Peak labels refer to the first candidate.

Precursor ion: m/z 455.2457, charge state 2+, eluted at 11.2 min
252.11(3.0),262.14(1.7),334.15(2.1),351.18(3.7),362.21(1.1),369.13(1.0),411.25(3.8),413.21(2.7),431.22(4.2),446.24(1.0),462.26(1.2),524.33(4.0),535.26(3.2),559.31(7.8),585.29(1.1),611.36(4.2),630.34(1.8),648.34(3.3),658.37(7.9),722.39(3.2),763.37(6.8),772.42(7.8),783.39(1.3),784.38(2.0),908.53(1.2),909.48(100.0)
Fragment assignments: b2 (252.11), y2 (262.14), b3-NH3 (334.15), b3 (351.18), precursor-H2O++ (446.24), y4 (462.26), b5 (535.26), y5 (559.31), b6-H2O (630.34), b6 (648.34), y6 (658.37), b7 (763.37), y7 (772.42), precursor (909.48)
Peptide call: HNVPSLDK
Confidence in the match: secure, 99%
Next best: n/a
Modified residues: none | Theoretical neutral mass: 908.4716 Da | Explained intensity: 84% | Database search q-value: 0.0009 | Order not shown by the fragments: none

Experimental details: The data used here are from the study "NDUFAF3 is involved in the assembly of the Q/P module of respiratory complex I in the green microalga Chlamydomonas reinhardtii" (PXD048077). Source organism: Chlamydomonas reinhardtii. Conditions of this sample: material: purified mitochondria; extract: immunoprecipitation eluate. Digestion: trypsin. Spectra from Q Exactive.